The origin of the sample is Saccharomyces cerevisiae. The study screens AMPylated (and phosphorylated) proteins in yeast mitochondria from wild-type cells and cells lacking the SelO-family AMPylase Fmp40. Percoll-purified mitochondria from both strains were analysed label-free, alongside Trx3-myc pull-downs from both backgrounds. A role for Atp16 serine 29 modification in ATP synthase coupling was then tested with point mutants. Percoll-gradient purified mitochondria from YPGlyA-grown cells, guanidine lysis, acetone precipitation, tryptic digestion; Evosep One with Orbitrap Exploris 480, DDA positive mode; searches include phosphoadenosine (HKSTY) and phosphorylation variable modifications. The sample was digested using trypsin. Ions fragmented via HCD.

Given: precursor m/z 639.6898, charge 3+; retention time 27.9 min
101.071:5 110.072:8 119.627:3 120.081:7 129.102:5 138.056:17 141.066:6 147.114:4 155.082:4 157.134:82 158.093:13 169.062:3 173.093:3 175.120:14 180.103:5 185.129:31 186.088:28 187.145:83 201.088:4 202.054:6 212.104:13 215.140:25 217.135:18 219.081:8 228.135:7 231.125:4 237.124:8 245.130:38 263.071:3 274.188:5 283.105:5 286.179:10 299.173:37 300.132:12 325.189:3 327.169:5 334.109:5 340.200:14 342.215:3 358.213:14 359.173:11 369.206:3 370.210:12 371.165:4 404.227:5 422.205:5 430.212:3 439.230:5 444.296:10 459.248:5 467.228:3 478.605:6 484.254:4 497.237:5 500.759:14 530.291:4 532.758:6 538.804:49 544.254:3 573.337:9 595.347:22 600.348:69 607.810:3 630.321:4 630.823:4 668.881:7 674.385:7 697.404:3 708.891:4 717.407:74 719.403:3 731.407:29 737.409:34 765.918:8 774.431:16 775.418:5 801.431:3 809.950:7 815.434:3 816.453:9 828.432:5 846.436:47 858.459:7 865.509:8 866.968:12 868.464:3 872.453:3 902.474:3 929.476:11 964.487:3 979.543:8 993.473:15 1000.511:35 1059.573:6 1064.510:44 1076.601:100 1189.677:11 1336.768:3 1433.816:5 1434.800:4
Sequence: AINANPFLPNKHPVTQR (confident)
Intensity explained: 61%
Bonds covered: 13 of 16
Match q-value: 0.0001
Protein match: Large ribosomal subunit protein mL59 (MRPL25, P23369)
Residues: 36-52
Residues the ladder does not order: A1-I2, P13-V14, T15-Q16
Matched peaks: 175.120 (y1) | 404.227 (y3) | 600.348 (y5) | 737.409 (y6) | 369.206 (y6^2+) | 865.509 (y7) | 979.543 (y8) | 1076.601 (y9) | 538.804 (y9^2+) | 1189.677 (y10) | 595.347 (y10^2+) | 668.881 (y11^2+) | 1433.816 (y12) | 717.407 (y12^2+) | 774.431 (y13^2+) | 809.950 (y14^2+) | 866.968 (y15^2+) | 185.129 (b2) | 299.173 (b3) | 370.210 (b4) | 484.254 (b5) | 158.093 (y1-17) | 719.403 (y6-18) | 1059.573 (y9-17) | 530.291 (y9-17^2+) | 708.891 (y12-17^2+) | 765.918 (y13-17^2+) | 801.431 (y14-17^2+) | 858.459 (y15-17^2+) | 467.228 (b5-17) | 157.134 (a2) | 342.215 (a4) | 186.088 (NA internal) | 212.104 (NP internal) | 217.135 (PF-28 internal) | 228.135 (IN internal) | 245.130 (PF internal) | 300.132 (NAN internal) | 325.189 (LPN internal) | 340.200 (PNK internal) | 358.213 (PFL internal) | 359.173 (NPF internal) | 430.212 (ANPF internal) | 697.404 (PFLPNK internal) | 101.071 (immonium Q) | 110.072 (immonium H) | 120.081 (immonium F)